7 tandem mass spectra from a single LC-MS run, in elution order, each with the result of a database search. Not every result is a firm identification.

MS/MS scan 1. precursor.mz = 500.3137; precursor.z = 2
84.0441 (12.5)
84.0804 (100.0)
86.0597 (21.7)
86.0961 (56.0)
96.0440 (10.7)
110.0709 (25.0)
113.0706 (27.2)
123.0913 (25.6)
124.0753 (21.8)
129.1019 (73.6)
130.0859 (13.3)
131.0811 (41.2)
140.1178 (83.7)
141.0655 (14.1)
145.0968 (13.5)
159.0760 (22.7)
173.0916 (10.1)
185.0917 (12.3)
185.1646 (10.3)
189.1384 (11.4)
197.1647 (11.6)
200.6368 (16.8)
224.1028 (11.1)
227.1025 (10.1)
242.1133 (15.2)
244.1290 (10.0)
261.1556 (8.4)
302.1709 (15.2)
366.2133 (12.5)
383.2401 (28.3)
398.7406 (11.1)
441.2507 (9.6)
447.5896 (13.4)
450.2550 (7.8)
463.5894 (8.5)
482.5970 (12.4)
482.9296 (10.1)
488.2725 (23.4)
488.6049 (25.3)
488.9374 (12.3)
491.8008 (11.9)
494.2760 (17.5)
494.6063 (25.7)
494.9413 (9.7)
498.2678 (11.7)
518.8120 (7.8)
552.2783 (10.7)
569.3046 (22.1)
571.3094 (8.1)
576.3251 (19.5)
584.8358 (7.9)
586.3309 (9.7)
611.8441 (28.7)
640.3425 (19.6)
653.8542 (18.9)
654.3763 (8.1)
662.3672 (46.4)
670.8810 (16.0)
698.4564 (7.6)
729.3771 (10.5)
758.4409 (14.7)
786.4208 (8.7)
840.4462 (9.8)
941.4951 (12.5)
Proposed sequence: KISKIQPSV
Estimated confidence: 80%
Matched peaks: 302.1709 (y3), 758.4409 (y7), 698.4564 (b6), 654.3763 (y6-NH3), 491.8008 (prec-NH3++), 84.0441 (immonium Q-NH3), 84.0804 (immonium K-NH3), 86.0961 (immonium L/I)

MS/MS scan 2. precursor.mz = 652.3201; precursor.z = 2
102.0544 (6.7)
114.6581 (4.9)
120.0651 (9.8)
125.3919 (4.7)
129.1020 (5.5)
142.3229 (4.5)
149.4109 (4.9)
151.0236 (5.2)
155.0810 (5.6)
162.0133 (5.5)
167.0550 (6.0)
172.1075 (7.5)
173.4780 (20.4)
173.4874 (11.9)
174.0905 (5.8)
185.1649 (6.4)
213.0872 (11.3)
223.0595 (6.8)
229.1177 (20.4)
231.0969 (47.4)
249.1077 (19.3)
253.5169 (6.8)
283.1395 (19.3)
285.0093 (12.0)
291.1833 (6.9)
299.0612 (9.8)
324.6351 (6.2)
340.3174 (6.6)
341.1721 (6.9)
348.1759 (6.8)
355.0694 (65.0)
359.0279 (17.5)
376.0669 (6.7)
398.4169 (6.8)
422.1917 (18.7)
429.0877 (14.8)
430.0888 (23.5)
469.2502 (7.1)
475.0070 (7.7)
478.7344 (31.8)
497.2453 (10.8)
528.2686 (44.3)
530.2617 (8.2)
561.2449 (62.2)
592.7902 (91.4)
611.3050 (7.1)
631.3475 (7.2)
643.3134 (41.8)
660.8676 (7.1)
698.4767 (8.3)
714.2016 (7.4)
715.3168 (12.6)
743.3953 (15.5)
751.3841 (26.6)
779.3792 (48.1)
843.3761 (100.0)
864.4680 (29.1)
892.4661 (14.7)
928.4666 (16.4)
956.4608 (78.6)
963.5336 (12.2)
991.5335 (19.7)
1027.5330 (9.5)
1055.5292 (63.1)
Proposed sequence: RM(+15.99)QEPGQIVET
Estimated confidence: 99%
Cleavages seen: 6 of 10
Matched peaks: 120.0651 (y1), 249.1077 (y2), 348.1759 (y3), 743.3953 (y7), 561.2449 (b4), 715.3168 (b6), 843.3761 (b7), 422.1917 (b7++), 956.4608 (b8), 478.7344 (b8++), 1055.5292 (b9), 528.2686 (b9++), 592.7902 (b10++), 102.0544 (y1-H2O), 231.0969 (y2-H2O), 497.2453 (b4-CH4SO), 779.3792 (b7-CH4SO), 892.4661 (b8-CH4SO), 991.5335 (b9-CH4SO), 928.4666 (a8), 1027.5330 (a9), 643.3134 (prec-H2O++), 155.0810 (internal PG), 229.1177 (internal VE), 283.1395 (internal PGQ)

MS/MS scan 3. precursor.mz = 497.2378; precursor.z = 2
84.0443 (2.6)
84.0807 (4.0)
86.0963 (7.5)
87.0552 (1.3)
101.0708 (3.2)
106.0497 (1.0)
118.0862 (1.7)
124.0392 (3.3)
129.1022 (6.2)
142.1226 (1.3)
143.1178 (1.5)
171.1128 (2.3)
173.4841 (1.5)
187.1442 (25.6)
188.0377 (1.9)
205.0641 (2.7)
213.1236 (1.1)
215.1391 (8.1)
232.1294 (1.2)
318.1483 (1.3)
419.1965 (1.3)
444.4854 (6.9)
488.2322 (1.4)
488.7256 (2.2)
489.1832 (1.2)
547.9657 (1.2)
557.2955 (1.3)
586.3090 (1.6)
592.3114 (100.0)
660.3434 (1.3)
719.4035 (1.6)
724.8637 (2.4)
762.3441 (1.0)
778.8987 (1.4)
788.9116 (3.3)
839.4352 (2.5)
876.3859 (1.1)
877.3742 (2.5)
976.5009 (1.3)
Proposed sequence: GM(+15.99)LTQNTNV
Estimated confidence: 90%
Cleavages seen: 5 of 8
Matched peaks: 118.0862 (y1), 232.1294 (y2), 205.0641 (b2), 318.1483 (b3), 419.1965 (b4), 762.3441 (b7), 876.3859 (b8), 488.2322 (prec-H2O++), 488.7256 (prec-NH3++), 84.0443 (immonium Q-NH3), 86.0963 (immonium L/I), 87.0552 (immonium N), 101.0708 (immonium Q)

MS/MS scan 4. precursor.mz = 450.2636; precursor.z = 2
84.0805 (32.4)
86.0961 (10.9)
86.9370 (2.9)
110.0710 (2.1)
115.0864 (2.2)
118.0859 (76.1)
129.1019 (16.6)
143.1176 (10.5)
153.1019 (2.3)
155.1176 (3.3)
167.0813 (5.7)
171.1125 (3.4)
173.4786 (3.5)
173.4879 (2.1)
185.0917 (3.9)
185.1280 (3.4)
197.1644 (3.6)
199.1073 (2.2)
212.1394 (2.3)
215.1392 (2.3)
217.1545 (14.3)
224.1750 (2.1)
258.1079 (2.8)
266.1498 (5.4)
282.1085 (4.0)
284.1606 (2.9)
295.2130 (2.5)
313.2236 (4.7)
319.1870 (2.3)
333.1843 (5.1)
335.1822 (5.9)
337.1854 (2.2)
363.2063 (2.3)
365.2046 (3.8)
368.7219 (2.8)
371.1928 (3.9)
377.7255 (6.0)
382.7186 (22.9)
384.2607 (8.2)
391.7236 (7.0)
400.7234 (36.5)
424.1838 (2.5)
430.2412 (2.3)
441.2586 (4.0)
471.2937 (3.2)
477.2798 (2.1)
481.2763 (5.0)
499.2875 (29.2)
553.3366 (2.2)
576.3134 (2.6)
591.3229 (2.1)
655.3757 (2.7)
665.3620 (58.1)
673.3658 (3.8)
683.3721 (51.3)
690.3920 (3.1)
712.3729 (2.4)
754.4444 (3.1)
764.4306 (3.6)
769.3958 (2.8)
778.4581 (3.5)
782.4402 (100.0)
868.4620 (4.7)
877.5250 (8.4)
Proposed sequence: KLAADPSVV
Estimated confidence: 99%
Cleavages seen: 5 of 8
Matched peaks: 118.0859 (y1), 217.1545 (y2), 313.2236 (b3), 384.2607 (b4), 499.2875 (b5), 683.3721 (b7), 782.4402 (b8), 391.7236 (b8++), 224.1750 (b2-H2O), 295.2130 (b3-H2O), 481.2763 (b5-H2O), 665.3620 (b7-H2O), 333.1843 (b7-H2O++), 764.4306 (b8-H2O), 382.7186 (b8-H2O++), 471.2937 (a5), 655.3757 (a7), 754.4444 (a8), 441.2586 (prec-H2O++), 167.0813 (internal PS-H2O), 185.0917 (internal PS), 185.1280 (internal LA), 258.1079 (internal AAD), 266.1498 (internal PSV-H2O), 284.1606 (internal PSV), 371.1928 (internal LAAD), 84.0805 (immonium K-NH3), 86.0961 (immonium L/I)

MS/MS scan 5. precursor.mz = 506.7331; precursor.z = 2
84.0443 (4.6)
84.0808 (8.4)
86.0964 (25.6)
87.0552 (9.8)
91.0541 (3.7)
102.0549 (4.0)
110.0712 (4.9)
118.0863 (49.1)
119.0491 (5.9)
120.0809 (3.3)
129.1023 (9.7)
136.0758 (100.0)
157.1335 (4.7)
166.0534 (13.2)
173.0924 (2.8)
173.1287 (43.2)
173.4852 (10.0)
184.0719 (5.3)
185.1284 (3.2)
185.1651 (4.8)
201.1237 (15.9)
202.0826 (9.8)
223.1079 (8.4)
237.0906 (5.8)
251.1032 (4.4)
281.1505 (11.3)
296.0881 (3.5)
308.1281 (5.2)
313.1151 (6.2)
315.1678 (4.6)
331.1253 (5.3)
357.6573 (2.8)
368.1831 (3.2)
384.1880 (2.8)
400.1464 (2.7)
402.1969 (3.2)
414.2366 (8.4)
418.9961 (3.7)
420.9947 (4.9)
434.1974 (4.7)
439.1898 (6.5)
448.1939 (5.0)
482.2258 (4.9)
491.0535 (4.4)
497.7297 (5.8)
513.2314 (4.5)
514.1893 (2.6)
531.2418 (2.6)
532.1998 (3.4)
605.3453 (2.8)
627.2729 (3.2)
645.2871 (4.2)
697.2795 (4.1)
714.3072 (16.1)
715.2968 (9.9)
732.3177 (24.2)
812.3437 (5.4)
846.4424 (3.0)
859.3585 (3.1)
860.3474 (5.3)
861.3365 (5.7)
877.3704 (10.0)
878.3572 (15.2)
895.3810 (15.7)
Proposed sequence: SLNSENSYV
Estimated confidence: 99%
Cleavages seen: 7 of 8
Matched peaks: 118.0863 (y1), 281.1505 (y2), 368.1831 (y3), 482.2258 (y4), 812.3437 (y7), 201.1237 (b2), 315.1678 (b3), 402.1969 (b4), 531.2418 (b5), 645.2871 (b6), 732.3177 (b7), 895.3810 (b8), 384.1880 (b4-H2O), 513.2314 (b5-H2O), 627.2729 (b6-H2O), 714.3072 (b7-H2O), 715.2968 (b7-NH3), 877.3704 (b8-H2O), 878.3572 (b8-NH3), 173.1287 (a2), 497.7297 (prec-H2O++), 184.0719 (internal NS-H2O), 202.0826 (internal NS), 223.1079 (internal SY-CO), 251.1032 (internal SY), 313.1151 (internal NSE-H2O), 331.1253 (internal NSE), 84.0443 (immonium E-H2O), 86.0964 (immonium L/I), 87.0552 (immonium N), 102.0549 (immonium E), 136.0758 (immonium Y)

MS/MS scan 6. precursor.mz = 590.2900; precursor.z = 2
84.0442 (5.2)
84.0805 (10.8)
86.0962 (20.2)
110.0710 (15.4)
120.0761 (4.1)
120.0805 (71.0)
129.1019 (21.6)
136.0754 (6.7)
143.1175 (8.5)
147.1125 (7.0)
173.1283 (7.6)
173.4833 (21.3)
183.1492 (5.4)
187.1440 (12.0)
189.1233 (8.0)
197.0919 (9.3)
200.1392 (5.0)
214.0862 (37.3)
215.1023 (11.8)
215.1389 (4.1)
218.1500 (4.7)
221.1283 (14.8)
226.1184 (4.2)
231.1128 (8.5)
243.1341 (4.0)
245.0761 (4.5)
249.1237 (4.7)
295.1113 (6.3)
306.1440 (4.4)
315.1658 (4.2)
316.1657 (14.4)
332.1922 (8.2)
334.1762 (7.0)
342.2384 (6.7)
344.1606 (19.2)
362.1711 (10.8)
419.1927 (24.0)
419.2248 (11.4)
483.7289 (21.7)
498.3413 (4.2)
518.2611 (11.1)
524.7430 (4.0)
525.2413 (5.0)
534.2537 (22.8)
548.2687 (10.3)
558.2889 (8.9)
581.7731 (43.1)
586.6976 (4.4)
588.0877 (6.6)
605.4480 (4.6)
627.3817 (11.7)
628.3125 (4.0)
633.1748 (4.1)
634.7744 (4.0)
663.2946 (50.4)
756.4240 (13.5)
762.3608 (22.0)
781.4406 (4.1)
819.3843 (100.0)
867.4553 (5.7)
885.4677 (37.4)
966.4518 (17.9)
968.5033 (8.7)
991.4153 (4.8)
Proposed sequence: FM(+15.99)EEERPLL
Estimated confidence: 99%
Cleavages seen: 6 of 8
Matched peaks: 342.2384 (y3), 498.3413 (y4), 627.3817 (y5), 756.4240 (y6), 885.4677 (y7), 295.1113 (b2), 524.7430 (b8++), 867.4553 (y7-H2O), 968.5033 (y8-CH4SO), 231.1128 (b2-CH4SO), 558.2889 (prec-CH4SO++), 581.7731 (prec-NH3++), 84.0442 (immonium E-H2O), 86.0962 (immonium L/I), 120.0805 (immonium F), 525.2413 (b8++ isotope)

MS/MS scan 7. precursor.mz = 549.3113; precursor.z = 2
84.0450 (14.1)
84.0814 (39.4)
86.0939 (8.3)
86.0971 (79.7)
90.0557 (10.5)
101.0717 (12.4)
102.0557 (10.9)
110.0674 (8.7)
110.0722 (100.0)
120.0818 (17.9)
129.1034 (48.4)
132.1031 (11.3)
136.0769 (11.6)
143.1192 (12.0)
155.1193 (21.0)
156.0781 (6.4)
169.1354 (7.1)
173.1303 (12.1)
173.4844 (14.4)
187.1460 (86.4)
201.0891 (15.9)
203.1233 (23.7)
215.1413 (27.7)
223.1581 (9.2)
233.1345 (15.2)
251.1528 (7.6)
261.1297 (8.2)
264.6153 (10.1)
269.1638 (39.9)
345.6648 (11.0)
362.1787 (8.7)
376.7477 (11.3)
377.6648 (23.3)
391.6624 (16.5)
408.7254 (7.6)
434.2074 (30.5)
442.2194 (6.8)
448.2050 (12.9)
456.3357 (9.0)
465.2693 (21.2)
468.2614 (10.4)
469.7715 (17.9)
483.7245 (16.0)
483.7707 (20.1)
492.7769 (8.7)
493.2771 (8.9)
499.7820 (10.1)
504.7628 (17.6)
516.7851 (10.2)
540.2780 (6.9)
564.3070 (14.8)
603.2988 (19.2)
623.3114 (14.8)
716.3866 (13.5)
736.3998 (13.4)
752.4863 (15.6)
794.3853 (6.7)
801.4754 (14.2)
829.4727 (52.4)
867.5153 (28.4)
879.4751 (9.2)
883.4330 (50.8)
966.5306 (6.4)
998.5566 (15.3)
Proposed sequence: VMDTRILHI
Estimated confidence: 99%
Cleavages seen: 7 of 8
Matched peaks: 132.1031 (y1), 269.1638 (y2), 752.4863 (y6), 376.7477 (y6++), 867.5153 (y7), 998.5566 (y8), 499.7820 (y8++), 603.2988 (b5), 716.3866 (b6), 829.4727 (b7), 966.5306 (b8), 483.7707 (b8++), 251.1528 (y2-H2O), 203.1233 (a2), 801.4754 (a7), 86.0971 (immonium L/I), 110.0722 (immonium H)
Likely interfering peptide: TLM(+15.99)IKFEEA (2+), giving 90.0557 (y1), 215.1413 (b2), 362.1787 (b3), 623.3114 (y5), 736.3998 (y6), 879.4751 (b7), 883.4330 (y7)

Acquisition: Source organism: Homo sapiens. Recorded for this sample: run type: fraction series; strain: SK-N-MC expressing HLA-A*02:01; material: cells; health: Ewing sarcoma; treatment: interferon gamma; dose: 100 IU/mL; time: 24 h; extract: HLA class I peptides (bb7.2 immunoprecipitation); fraction: 3. The peptides under study were measured in the absence of a protease digestion step. Spectra were acquired by HCD fragmentation; the instrument was Orbitrap Fusion.